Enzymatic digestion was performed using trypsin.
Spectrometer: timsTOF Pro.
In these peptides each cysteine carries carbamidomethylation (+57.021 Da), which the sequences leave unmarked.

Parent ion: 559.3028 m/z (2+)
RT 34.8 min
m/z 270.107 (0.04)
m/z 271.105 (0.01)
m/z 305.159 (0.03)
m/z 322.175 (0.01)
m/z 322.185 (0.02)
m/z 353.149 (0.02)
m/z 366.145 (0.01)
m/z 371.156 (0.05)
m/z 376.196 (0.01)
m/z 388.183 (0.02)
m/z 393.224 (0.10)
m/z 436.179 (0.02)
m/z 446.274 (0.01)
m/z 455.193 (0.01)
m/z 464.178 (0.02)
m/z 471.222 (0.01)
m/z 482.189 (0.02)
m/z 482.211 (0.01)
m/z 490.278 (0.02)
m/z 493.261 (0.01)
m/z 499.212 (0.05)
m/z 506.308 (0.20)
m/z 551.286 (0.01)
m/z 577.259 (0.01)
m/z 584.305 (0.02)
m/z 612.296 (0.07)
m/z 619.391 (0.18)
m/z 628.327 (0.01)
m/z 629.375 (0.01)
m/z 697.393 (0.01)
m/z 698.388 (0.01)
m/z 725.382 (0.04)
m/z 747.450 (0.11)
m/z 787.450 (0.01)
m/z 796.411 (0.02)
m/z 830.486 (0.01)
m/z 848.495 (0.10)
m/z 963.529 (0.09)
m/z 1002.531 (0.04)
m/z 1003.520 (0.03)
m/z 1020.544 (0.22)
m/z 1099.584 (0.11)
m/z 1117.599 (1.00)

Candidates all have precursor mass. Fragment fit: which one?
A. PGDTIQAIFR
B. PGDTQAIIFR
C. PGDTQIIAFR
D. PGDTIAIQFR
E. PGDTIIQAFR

Chosen: C (PGDTQIIAFR). Number of matched b and y ions: 10 for A, 10 for B, 14 for C, 8 for D and 10 for E.

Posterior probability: 99%
Annotation: precursor = 1117.599; y9 = 1020.544; y4 = 506.308; y5 = 619.391; y6 = 747.450; y3 = 393.224; y7 = 848.495; y8 = 963.529; b6 = 612.296; b4 = 371.156; b5 = 499.212; b3 = 270.107; b7 = 725.382; y9-H2O = 1002.531; y9-NH3 = 1003.520; y2-NH3 = 305.159; b4-H2O = 353.149; a6 = 584.305; y2 = 322.185; b8 = 796.411; b5-NH3 = 482.189; y3-NH3 = 376.196; a5 = 471.222; y7-H2O = 830.486